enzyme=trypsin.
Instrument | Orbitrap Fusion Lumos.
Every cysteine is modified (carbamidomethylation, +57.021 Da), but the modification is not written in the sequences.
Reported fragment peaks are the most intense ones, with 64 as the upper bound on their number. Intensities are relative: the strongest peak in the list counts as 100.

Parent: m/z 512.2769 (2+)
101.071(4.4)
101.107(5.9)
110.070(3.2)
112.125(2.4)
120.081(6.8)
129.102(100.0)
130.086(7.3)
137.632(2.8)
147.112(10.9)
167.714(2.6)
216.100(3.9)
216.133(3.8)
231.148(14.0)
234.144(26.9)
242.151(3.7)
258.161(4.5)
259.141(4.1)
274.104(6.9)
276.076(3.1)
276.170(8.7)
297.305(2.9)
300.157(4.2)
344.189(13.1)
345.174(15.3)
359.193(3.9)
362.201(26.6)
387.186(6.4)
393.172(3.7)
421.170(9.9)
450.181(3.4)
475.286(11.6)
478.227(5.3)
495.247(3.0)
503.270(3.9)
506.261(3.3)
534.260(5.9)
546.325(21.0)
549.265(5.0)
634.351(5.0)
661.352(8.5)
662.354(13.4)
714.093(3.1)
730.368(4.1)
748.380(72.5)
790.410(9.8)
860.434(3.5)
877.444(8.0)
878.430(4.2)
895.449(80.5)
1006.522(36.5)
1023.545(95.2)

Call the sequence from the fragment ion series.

Neutral precursor mass: 1022.539 Da, from m/z 512.2769 at charge 2+.

y ladder, starting at 19.018 for water plus a proton, read from the C-terminus:
y1 147.112: +128.094 = K
y2 234.144: +87.032 = S
y3 362.201: +128.057 = Q
y4 475.286: +113.085 = L/I
y5 546.325: +71.039 = A
y6 661.352: +115.027 = D
y7 748.380: +87.028 = S
y8 895.449: +147.069 = F
Whole peptide (MH+) minus the last y ion: 128.10 = K

For the b series, read from the N-terminus and start from a proton (1.007):
b2 276.170: +275.163 = possibly F + K
b4 478.227: +202.057 = possibly D + S
b5 549.265: +71.038 = A
b6 662.354: +113.089 = L/I
b7 790.410: +128.056 = Q
b8 877.444: +87.034 = S
Gap between the last b ion and the whole peptide (MH+, less water): 128.09 = K

The peptide that matches is KFSDAIQSK, with a calculated mass of 1022.540 Da. Caveat: nothing in these steps tells L from I.

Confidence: 99%
Annotated peaks: 101.071 [Q immonium], 101.107 [a1], 120.081 [F immonium], 129.102 [y1-H2O], 130.086 [y1-NH3], 147.112 [y1], 216.133 [y2-H2O], 234.144 [y2], 242.151 [int IQ], 258.161 [b2-H2O], 259.141 [b2-NH3], 274.104 [int SDA], 276.170 [b2], 344.189 [y3-H2O], 345.174 [y3-NH3], 362.201 [y3], 387.186 [int SDAI], 421.170 [int FSDA], 475.286 [y4], 478.227 [b4], 503.270 [precursor-H2O++], 546.325 [y5], 549.265 [b5], 634.351 [a6], 661.352 [y6], 662.354 [b6], 730.368 [y7-H2O], 748.380 [y7], 790.410 [b7], 877.444 [b8], 878.430 [y8-NH3], 895.449 [y8], 1023.545 [precursor]